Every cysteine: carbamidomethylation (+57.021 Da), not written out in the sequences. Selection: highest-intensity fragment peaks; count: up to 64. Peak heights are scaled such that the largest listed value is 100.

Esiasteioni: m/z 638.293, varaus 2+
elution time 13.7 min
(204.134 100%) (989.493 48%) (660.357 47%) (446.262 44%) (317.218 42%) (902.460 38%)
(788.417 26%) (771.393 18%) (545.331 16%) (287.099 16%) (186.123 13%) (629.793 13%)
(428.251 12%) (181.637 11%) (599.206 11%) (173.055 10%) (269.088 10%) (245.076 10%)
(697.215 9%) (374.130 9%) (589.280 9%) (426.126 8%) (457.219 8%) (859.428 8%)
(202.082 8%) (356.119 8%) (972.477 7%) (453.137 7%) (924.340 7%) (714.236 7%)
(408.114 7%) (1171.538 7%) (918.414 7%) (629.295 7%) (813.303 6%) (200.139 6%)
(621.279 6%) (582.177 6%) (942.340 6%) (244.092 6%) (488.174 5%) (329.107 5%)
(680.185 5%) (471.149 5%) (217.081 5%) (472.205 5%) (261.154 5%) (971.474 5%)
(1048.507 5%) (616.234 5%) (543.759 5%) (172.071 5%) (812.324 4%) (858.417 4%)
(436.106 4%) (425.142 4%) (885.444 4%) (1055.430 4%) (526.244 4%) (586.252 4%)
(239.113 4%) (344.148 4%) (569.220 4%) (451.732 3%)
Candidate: DGNSNQDVEIGK
Assignment confidence: secure
Mods: none
Elemental formula: C50H82N16O23
Theoretical neutral mass: 1274.5739 Da
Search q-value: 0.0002
Protein: Vacuolar transporter chaperone 3 complex subunit 3 (VTC3, Q02725)
Protein positions: 271-282
Protein's organism: Saccharomyces cerevisiae
Measured neutral mass: 1274.571 Da
Termini: one end was not made by the enzyme
Order taken from the database: D1-G2, G11-K12
Fragment assignments:
(204.134 100%) [y2] (989.493 48%) [y9] (660.357 47%) [y6] (446.262 44%) [y4] (317.218 42%) [y3] (902.460 38%) [y8]
(788.417 26%) [y7] (771.393 18%) [y7-NH3] (545.331 16%) [y5] (287.099 16%) [b3] (186.123 13%) [y2-H2O] (629.793 13%) [unassigned]
(428.251 12%) [y4-H2O] (181.637 11%) [unassigned] (599.206 11%) [b6-NH3] (173.055 10%) [b2] (269.088 10%) [b3-H2O] (245.076 10%) [unassigned]
(697.215 9%) [unassigned] (374.130 9%) [b4] (589.280 9%) [unassigned] (426.126 8%) [unassigned] (457.219 8%) [unassigned] (859.428 8%) [unassigned]
(202.082 8%) [NS internal] (356.119 8%) [b4-H2O] (972.477 7%) [unassigned] (453.137 7%) [unassigned] (924.340 7%) [unassigned] (714.236 7%) [b7-NH3]
(408.114 7%) [unassigned] (1171.538 7%) [unassigned] (918.414 7%) [unassigned] (629.295 7%) [prec-H2O++] (813.303 6%) [b8-NH3] (200.139 6%) [unassigned]
(621.279 6%) [unassigned] (582.177 6%) [unassigned] (942.340 6%) [b9-NH3] (244.092 6%) [QD internal] (488.174 5%) [b5] (329.107 5%) [unassigned]
(680.185 5%) [unassigned] (471.149 5%) [b5-NH3] (217.081 5%) [unassigned] (472.205 5%) [QDVE internal] (261.154 5%) [unassigned] (971.474 5%) [y9-H2O]
(1048.507 5%) [unassigned] (616.234 5%) [b6] (543.759 5%) [y10-NH3++] (172.071 5%) [GN internal] (812.324 4%) [b8-H2O] (858.417 4%) [unassigned]
(436.106 4%) [unassigned] (425.142 4%) [unassigned] (885.444 4%) [unassigned] (1055.430 4%) [b10-NH3] (526.244 4%) [unassigned] (586.252 4%) [unassigned]
(239.113 4%) [unassigned] (344.148 4%) [DVE internal] (569.220 4%) [unassigned] (451.732 3%) [y8++]

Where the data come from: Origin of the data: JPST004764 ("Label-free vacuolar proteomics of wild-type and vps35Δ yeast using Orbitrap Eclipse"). The sample was taken from Saccharomyces cerevisiae. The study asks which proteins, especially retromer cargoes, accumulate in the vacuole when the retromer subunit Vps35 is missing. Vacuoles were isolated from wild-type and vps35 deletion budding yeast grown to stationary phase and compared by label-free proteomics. Experimental condition: strain: BY4741; material: isolated vacuoles; genotype: vps35 deletion; time: stationary phase. Protein cleavage by trypsin. The spectra come from Orbitrap Eclipse, and fragmentation was by HCD.